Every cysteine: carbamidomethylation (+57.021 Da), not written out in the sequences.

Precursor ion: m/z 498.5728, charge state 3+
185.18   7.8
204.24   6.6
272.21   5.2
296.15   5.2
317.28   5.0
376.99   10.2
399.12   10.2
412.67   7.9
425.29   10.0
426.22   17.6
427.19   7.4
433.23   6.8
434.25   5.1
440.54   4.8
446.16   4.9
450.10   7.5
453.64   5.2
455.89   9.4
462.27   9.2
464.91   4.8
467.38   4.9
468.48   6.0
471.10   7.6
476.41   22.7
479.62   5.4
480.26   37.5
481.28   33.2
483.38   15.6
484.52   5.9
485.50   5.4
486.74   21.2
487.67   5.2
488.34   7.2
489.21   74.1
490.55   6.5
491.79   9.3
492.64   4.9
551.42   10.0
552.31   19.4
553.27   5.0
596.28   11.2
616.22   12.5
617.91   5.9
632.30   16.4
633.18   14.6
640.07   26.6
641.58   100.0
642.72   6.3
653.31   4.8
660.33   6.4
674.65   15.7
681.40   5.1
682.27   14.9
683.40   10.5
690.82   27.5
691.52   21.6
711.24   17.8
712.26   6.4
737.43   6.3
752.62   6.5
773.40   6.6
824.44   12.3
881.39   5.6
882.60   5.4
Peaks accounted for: 616.22: y5, 641.58: y11^2, 690.82: y12^2 +V, 596.28: b6, 711.24: b7 +D, 488.34: b9^2 +S[+79.9663]P, 660.33: b12^2 +EQS, 632.30: y11-H2O^2, 185.18: a2, 712.26: b7 isotope
Call: LVQALADS[+79.9663]PEQSR
Certainty: 0.90
Close rivals: nothing close
Mods: phosphorylation on S8
Calculated monoisotopic mass: 1492.6923 Da
Mass error: +2.9 ppm
Bonds covered: 7 of 12

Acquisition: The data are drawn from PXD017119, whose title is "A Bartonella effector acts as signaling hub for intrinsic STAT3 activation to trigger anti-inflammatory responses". The sample analysed here came from Mus musculus. Mouse dendritic-like JAWS II cells were induced to express GFP-fused Bartonella henselae effector BepD constructs. Phosphoproteomics was used to identify signaling changes, including STAT3 stimulation. Conditions of this sample: strain: JAWS II; extract: TiO2 phosphopeptide enrichment. What were the spectra measured on? LTQ Orbitrap Elite. Fragment m/z values are accurate only to about 0.5.